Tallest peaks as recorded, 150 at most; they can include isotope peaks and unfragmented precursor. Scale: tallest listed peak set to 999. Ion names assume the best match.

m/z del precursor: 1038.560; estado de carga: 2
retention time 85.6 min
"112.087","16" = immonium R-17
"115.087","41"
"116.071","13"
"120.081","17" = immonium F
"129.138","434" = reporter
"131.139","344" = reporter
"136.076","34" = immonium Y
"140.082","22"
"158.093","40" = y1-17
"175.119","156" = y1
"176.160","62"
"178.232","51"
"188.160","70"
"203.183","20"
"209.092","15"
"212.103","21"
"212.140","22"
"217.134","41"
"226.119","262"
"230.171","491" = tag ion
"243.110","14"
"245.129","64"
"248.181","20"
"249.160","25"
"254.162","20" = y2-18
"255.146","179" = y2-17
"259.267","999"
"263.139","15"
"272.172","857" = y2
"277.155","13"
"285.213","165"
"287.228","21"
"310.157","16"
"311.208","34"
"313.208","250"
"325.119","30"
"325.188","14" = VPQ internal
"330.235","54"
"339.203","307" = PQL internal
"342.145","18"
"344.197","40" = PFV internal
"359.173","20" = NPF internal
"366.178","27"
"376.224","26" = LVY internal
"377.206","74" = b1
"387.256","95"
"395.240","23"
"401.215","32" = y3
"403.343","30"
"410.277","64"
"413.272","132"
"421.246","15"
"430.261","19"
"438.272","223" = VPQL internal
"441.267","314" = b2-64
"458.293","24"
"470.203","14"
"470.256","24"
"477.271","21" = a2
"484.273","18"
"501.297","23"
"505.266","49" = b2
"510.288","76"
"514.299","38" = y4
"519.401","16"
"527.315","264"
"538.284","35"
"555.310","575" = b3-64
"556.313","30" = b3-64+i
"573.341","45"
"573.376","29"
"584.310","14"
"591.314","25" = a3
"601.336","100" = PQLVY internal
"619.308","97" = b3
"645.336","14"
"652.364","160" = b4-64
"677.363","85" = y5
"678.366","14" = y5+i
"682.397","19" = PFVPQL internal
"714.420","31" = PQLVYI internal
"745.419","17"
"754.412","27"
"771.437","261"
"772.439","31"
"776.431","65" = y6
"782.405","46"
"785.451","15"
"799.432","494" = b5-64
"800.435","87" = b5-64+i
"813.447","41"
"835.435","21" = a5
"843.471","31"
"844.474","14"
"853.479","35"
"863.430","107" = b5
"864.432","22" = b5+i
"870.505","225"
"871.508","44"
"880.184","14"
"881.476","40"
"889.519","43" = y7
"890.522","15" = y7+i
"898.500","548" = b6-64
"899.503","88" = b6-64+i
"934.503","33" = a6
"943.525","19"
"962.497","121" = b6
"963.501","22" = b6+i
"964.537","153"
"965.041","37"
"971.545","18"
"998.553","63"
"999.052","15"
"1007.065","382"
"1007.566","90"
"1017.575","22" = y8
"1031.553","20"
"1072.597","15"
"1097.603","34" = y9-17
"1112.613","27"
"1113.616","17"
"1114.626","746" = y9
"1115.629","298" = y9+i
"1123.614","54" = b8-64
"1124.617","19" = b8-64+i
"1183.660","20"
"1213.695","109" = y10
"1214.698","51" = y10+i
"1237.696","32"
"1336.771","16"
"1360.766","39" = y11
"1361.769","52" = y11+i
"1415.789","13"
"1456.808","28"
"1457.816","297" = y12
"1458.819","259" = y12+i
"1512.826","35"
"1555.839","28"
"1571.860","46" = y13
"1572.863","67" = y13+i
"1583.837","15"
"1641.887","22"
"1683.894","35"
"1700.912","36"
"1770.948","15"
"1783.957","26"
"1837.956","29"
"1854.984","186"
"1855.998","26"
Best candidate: (tmt)-M(ox)QNPFVPQLVYIEPR
Chance of being right: 0.99
Elemental formula: C93[13C]4H151N22[15N]O25S
Share of listed intensity explained: 61%
Backbone bonds with an ion: 14 of 14
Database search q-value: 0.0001
Species: Bacillus subtilis

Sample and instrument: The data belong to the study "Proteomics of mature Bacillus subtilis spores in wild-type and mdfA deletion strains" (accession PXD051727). Organism(s): Bacillus subtilis PY79. Recorded for this sample: strain: PY79; material: mature spores; extract: high pH reversed-phase peptide fraction; fraction: 6. The sample was digested using trypsin. Data were collected on Orbitrap Fusion.